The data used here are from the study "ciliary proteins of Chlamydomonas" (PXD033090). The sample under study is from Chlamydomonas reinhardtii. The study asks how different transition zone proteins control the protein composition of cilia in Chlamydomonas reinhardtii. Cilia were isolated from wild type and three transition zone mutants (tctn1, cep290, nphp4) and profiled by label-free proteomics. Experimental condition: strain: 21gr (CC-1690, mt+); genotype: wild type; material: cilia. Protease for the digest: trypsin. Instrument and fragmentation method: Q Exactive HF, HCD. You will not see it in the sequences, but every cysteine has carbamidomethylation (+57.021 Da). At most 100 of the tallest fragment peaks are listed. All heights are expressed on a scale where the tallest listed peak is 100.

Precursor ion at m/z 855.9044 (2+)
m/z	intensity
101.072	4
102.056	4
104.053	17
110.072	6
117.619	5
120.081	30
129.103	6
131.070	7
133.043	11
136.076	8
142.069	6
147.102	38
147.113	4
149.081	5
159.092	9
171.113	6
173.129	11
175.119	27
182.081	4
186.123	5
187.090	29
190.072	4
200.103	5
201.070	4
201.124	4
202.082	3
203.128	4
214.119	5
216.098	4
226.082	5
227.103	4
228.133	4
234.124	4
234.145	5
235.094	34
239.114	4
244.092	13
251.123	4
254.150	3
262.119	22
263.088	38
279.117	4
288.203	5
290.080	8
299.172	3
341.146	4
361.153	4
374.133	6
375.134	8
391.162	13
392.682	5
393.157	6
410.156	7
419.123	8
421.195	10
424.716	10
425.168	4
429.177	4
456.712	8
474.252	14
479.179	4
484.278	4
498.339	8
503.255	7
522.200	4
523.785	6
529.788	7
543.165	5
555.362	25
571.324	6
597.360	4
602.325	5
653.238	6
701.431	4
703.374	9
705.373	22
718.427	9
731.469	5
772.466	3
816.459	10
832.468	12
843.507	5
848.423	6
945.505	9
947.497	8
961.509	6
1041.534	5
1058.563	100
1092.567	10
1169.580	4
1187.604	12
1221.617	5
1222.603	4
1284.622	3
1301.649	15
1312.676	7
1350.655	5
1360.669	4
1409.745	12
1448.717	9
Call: MMFNEPENYGPLIR
Estimated confidence: near certain, 99%
Modifications: none | Precursor error: +2.2 ppm | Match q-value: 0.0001 | Residues whose order the peaks leave open: P11-L12
Fragment annotation:
Imm-E: 102.06
Imm-M: 104.05
Imm-F: 120.08
Imm-Y: 136.08
y1: 175.12
internal-NE-CO: 216.10
internal-NE-H2O: 226.08
internal-EP: 227.10
internal-FN-CO: 234.12
a2: 235.09
internal-NE: 244.09
internal-MF-CO: 251.12
internal-FN: 262.12
b2: 263.09
internal-MF: 279.12
y2: 288.20
internal-NEP: 341.15
internal-FNE: 391.16
internal-MFN: 393.16
b3: 410.16
y4: 498.34
internal-MFNE: 522.20
y9²⁺: 529.79
y5: 555.36
b5: 653.24
y6: 718.43
y7: 832.47
y8: 961.51
y9-NH3: 1041.53
y9: 1058.56
y10: 1187.60
y11-NH3: 1284.62
y11: 1301.65
y12: 1448.72